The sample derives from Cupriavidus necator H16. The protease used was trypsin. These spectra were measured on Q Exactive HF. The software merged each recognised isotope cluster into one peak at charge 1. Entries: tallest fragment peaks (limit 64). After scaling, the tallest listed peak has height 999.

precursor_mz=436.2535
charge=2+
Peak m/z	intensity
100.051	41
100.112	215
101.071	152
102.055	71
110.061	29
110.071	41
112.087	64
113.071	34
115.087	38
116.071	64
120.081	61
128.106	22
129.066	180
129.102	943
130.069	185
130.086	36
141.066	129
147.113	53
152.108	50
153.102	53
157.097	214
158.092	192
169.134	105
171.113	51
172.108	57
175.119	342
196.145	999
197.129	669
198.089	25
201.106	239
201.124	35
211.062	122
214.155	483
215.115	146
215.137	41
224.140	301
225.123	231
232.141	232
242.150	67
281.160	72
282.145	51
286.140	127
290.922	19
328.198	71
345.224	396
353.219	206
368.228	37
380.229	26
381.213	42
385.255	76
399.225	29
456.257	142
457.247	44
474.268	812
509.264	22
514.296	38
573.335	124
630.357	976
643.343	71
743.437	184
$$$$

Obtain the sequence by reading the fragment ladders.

Neutral mass 870.492 Da (precursor m/z 436.2535, 2+).

y series, read from the C-terminus, starting from water plus a proton (19.018):
y1 175.119: +156.101 = R
y2 232.141: +57.022 = G
y3 345.224: +113.083 = L/I
y4 474.268: +129.044 = E
y5 573.335: +99.067 = V
y6 630.357: +57.022 = G
y7 743.437: +113.080 = L/I
From the last y ion to the whole peptide (MH+): 128.06 = Q

QLGVELGR is the matched peptide, and its calculated mass is 870.492 Da. Note that the steps do not separate L from I.

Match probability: 0.99
Fragment annotation: a1+ (101.071), imm. E (102.055), imm. R-NH3 (112.087), internal GV-CO (129.102), internal GV (157.097), y1-NH3+ (158.092), internal LG (171.113), y1+ (175.119), a2+ (214.155), y2-NH3+ (215.115), b2-H2O+ (224.140), b2-NH3+ (225.123), y2+ (232.141), b2+ (242.150), b3-H2O+ (281.160), b3-NH3+ (282.145), internal GVE (286.140), y3-NH3+ (328.198), y3+ (345.224), b4-H2O+ (380.229), b4-NH3+ (381.213), internal LGVE (399.225), y4-H2O+ (456.257), y4+ (474.268), y5+ (573.335), y6+ (630.357), y7+ (743.437)